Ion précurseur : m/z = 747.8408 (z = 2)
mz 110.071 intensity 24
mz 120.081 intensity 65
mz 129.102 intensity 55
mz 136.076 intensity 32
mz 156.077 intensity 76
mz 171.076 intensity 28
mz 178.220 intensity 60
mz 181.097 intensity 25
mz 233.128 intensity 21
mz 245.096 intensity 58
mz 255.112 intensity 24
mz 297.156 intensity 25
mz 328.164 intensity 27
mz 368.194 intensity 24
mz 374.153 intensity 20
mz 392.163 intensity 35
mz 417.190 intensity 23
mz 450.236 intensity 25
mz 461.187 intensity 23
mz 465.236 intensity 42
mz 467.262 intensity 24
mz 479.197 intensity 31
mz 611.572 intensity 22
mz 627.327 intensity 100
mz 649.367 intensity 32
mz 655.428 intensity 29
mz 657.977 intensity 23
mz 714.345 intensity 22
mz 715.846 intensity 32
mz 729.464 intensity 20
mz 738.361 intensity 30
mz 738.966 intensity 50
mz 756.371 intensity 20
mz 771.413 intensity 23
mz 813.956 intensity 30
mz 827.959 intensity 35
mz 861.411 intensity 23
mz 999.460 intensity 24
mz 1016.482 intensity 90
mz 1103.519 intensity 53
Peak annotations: 110.071 immonium H | 120.081 immonium F | 136.076 immonium Y | 156.077 y1 | 181.097 b2-CH4SO | 245.096 b2 | 328.164 b3-CH4SO | 374.153 b3-H2O | 392.163 b3 | 417.190 y3 | 461.187 b4-H2O | 479.197 b4 | 627.327 y5 | 714.345 internal-PYEPLN | 715.846 parent-CH4SO(2+) | 738.361 y6-H2O | 756.371 y6 | 999.460 y8-NH3 | 1016.482 y8 | 1103.519 y9
Candidates, best first:
  M(+15.99)PFSPYEPLNFH (confidence 99%)
PTMs: oxidation on M1 | Calculated monoisotopic mass: 1493.6649 Da | Error: +1.4 ppm | Bond coverage: 7 of 11 | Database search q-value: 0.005 | Order taken from the database: M1-P2, P5-Y6, P8-L9, N10-F11

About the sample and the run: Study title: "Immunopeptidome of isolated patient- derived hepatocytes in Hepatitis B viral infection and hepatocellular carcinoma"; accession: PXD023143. The origin of the sample is Homo sapiens. Sample details: extract: HLA-I bound peptides (immunoprecipitation). The peptides under study were measured in the absence of a protease digestion step. Mass spectrometer Orbitrap Fusion Lumos, fragmentation HCD.